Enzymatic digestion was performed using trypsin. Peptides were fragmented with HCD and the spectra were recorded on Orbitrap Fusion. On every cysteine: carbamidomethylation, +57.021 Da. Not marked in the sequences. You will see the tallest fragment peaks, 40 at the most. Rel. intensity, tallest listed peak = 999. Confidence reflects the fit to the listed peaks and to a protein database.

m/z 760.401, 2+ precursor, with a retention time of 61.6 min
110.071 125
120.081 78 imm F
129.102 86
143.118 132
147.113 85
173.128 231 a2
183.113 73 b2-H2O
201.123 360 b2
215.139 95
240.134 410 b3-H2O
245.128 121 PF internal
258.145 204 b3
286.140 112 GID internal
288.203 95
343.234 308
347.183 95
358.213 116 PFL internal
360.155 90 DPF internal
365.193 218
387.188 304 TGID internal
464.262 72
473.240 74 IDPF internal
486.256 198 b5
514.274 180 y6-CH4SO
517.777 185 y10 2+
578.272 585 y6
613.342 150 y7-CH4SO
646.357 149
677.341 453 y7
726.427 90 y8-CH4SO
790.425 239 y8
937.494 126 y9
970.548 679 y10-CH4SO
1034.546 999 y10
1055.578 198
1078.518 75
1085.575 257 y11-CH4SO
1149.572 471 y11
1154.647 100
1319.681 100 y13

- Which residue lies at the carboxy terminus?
  Arginine, R.

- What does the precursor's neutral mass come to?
  1518.787 Da; that is (m/z − 1.00728) times 2.

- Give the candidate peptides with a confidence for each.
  {"VTGIDPFLVGAM(ox)AGR": "99%"}

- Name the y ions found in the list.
  y6, y7, y8, y9, y10, y11 and y13.